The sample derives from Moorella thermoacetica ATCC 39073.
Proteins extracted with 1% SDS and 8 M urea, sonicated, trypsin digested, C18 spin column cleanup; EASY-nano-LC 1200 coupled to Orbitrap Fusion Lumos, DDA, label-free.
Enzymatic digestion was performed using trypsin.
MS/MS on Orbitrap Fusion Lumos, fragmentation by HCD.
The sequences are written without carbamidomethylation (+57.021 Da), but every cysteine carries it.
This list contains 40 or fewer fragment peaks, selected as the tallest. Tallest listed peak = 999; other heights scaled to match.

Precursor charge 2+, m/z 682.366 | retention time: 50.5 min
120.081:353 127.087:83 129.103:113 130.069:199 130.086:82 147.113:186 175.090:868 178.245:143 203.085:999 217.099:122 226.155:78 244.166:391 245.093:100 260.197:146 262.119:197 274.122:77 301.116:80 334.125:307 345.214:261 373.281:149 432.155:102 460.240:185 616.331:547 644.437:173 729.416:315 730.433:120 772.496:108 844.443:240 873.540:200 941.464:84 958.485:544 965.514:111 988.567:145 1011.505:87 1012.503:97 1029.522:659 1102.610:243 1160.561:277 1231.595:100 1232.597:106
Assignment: FNNDTQSAILLK
Confidence: firm
Could also be: nothing close
Modified residues: none
Cleavages seen: 8 of 11
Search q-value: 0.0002
Protein match: Copper amine oxidase-like protein (Moth_2343, Q2RG10)
Residues: 677-688
Organism: Moorella thermoacetica
Cleavage: one end was not made by the enzyme
Matched peaks:
120.081  imm. F
129.103  y1-H2O
130.086  y1-NH3
147.113  y1
245.093  b2-NH3
260.197  y2
262.119  b2
373.281  y3
644.437  y6
772.496  y7
873.540  y8
988.567  y9
1102.610  y10